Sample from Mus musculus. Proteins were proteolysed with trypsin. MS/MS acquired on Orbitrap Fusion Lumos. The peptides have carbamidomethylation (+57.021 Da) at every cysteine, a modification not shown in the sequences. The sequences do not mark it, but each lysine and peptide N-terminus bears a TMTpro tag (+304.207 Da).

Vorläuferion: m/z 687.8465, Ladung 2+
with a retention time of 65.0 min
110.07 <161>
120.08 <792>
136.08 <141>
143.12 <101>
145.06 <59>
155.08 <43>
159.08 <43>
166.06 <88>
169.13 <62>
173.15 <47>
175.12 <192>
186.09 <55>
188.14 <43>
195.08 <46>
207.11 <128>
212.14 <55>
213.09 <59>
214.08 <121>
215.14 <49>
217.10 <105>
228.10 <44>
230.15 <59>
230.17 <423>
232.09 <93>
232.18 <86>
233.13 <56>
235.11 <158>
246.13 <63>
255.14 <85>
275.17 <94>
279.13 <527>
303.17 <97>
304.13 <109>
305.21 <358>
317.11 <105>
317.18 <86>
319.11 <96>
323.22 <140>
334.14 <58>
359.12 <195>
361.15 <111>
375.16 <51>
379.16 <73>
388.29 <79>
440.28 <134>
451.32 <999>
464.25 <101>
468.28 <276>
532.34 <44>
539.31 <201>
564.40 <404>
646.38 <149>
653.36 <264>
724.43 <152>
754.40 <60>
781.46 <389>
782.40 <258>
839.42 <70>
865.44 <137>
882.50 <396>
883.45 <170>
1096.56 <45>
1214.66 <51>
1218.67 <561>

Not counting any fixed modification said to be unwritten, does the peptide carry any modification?
No.

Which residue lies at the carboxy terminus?
Tyrosine, i.e. Y.

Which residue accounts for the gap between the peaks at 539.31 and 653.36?
The gap equals 114.05 and corresponds to asparagine (N), which has a residue mass of 114.04.

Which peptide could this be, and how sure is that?
YANETVNPY (confidence 0.99)

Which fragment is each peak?
136.08 -> imm. Y | 279.13 -> y2 | 305.21 -> tag ion | 375.16 -> y3-18 | 440.28 -> a1 | 468.28 -> b1 | 539.31 -> b2 | 653.36 -> b3 | 754.40 -> a4 | 782.40 -> b4 | 865.44 -> b5-18 | 883.45 -> b5 | 1096.56 -> b7